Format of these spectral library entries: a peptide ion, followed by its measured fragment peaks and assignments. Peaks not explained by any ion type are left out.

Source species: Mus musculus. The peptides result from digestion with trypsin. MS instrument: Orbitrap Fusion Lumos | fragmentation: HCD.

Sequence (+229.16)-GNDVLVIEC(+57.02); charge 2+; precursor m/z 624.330
133.04 5 imm C(cam)
179.05 27 y1
185.16 2 internal VL-CO
213.16 2 internal VL
215.14 3 internal IE-CO
230.17 2 cleaved tag
243.13 4 internal IE
290.08 26 y2-H2O
308.09 4 y2
401.23 1 b2
516.26 48 b3
587.33 2 a4
615.33 57 b4
700.42 11 a5
728.41 100 b5
799.49 11 a6
810.46 1 b6-NH3
827.48 51 b6
912.57 1 a7
940.57 5 b7
1069.61 2 b8
Match confidence: almost certain

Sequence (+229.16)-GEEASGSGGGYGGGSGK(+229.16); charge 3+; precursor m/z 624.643
136.08 74 imm Y
230.17 18 cleaved tag
280.17 9 y4-H2O(2+)
308.68 5 y5-H2O(2+)
376.28 21 y1
416.23 9 b2
433.30 45 y2
520.33 29 y3
545.28 25 b3
577.35 33 y4
616.31 33 b4
634.37 50 y5
673.38 8 y6-H2O
675.35 6 a5
685.34 11 b5-H2O
691.39 100 y6
703.35 24 b5
742.36 8 b6-H2O
760.37 25 b6
819.40 11 a7
829.39 7 b7-H2O
847.40 16 b7
854.46 6 y7
876.43 5 a8
904.42 18 b8
933.45 6 a9
961.44 29 b9
990.47 12 a10
1000.45 6 b10-H2O
1018.46 96 b10
1153.53 13 a11
1181.53 9 b11
Match confidence: almost certain

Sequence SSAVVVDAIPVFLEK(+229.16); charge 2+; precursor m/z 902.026
120.08 10 imm F
157.06 4 b2-H2O
169.13 4 internal PV-CO
197.13 9 internal PV
228.10 24 b3-H2O
230.17 22 cleaved tag
246.11 11 b3
286.14 4 internal VDA
300.16 4 internal DAI
314.17 5 internal VVD
317.18 11 a4
327.17 6 b4-H2O
344.20 6 internal PVF
345.18 19 b4
376.28 27 y1
385.21 5 internal VVDA
399.22 4 internal VDAI
426.24 4 b5-H2O
444.24 9 b5
505.32 14 y2
618.40 11 y3
765.47 21 y4
864.53 4 y5
961.59 100 y6
1074.68 8 y7
1145.71 6 y8
1260.74 6 y9
1359.81 4 y10
Match confidence: almost certain

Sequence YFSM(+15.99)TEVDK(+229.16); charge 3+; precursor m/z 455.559
120.08 14 imm F
136.08 58 imm Y
213.09 3 internal TE-H2O
230.17 22 cleaved tag
231.08 6 internal M(+15.99)T-H2O
231.10 3 internal TE
235.07 10 internal SM(+15.99)
235.11 3 internal FS
249.09 3 internal M(+15.99)T
283.14 23 a2
311.14 11 b2
318.11 13 internal SM(+15.99)T-H2O
336.12 4 internal SM(+15.99)T
376.28 76 y1
380.16 10 b3-H2O
398.17 10 b3
473.29 3 y2-H2O
491.30 100 y2
527.20 3 b4-H2O
590.37 37 y3
628.24 3 b5-H2O
701.40 8 y4-H2O
719.41 3 y4
Match confidence: almost certain

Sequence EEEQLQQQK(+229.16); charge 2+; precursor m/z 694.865
214.15 8 internal QL-CO
230.17 38 cleaved tag
231.10 16 a2
240.10 44 internal EQ-H2O
241.08 72 b2-H2O
242.15 16 internal QL
258.11 30 internal EQ
259.09 31 b2
369.14 12 internal EEQ-H2O
370.12 31 b3-H2O
376.28 85 y1
387.15 13 internal EEQ
388.13 13 b3
486.32 10 y2-H2O
487.31 22 y2-NH3
498.18 21 b4-H2O
504.33 90 y2
516.19 8 b4
611.27 8 b5-H2O
614.38 10 y3-H2O
615.37 38 y3-NH3
629.28 9 b5
632.39 100 y3
742.44 13 y4-H2O
743.43 63 y4-NH3
760.45 79 y4
873.54 52 y5
1001.59 10 y6
Match confidence: almost certain

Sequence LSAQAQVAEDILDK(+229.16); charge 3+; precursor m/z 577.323
183.11 6 b2-H2O
200.10 14 internal AQ
201.09 9 internal AE
201.12 15 b2
227.07 5 internal ED-H2O
230.17 27 cleaved tag
245.08 5 internal ED
287.13 5 internal SAQ
299.17 6 internal AQV
316.11 11 internal AED
328.16 5 internal QAQ
358.17 4 internal SAQA
376.28 73 y1
400.22 7 b4
471.26 9 b5
491.30 100 y2
599.31 11 b6
604.39 63 y3
698.38 8 b7
717.47 6 y4
832.50 7 y5
Match confidence: almost certain